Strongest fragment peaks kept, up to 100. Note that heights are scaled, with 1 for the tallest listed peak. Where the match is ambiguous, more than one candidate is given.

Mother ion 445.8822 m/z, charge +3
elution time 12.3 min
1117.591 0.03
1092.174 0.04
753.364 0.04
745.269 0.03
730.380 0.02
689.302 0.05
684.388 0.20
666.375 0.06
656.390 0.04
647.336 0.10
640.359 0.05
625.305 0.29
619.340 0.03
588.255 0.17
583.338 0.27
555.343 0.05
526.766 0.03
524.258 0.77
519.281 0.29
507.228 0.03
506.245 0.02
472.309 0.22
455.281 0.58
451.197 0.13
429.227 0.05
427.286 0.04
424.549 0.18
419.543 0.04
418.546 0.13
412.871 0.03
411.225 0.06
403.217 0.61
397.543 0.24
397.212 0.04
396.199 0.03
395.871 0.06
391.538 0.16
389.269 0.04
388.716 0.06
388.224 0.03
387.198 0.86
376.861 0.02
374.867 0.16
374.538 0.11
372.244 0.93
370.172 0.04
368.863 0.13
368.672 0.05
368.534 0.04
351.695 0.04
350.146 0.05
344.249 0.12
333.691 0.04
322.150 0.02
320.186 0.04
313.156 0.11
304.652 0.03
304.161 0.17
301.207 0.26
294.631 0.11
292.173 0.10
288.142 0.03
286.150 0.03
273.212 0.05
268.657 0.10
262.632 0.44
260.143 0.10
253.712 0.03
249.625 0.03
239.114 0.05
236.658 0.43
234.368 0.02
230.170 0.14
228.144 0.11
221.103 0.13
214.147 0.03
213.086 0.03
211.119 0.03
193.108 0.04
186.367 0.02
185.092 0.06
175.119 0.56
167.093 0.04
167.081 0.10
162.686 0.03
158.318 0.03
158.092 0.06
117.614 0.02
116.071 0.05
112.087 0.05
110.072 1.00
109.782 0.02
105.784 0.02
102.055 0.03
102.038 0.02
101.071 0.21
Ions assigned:
175.119 → y1
304.161 → y2
451.197 → y3
588.255 → y4
294.631 → y4 2+
689.302 → y5
301.207 → b1
372.244 → b2
519.281 → b3
647.336 → b4
158.092 → y1-NH3
286.150 → y2-H2O
387.198 → y3-CH4SO
524.258 → y4-CH4SO
262.632 → y4-CH4SO 2+
625.305 → y5-CH4SO
753.364 → y6-CH4SO
455.281 → b3-CH4SO
583.338 → b4-CH4SO
684.388 → b5-CH4SO
730.380 → b5-H2O
273.212 → a1
344.249 → a2
619.340 → a4
424.549 → prec-CH4SO 3+
101.071 → immonium Q
102.055 → immonium E
110.072 → immonium H
112.087 → immonium R-NH3
230.170 → cleaved tag
Putative peptide: (tmt)-AAM(ox)QTHM(ox)ER [confident]
Modifications: a TMT 6/10/11-plex tag on the N-terminus, oxidation on M3 and oxidation on M7 | Theoretical neutral mass: 1334.6274 Da | Precursor mass error: -2.0 ppm | Intensity explained: 63% | Source protein: Probable inactive tRNA-specific adenosine deaminase-like protein 3 (Adat3, Q561R2) | Position in protein: 171-179 | Stretches of unproven order: none

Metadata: The sample material stems from Rattus norvegicus. Digestion enzyme: trypsin. Fragmentation by HCD; spectra measured on Q Exactive.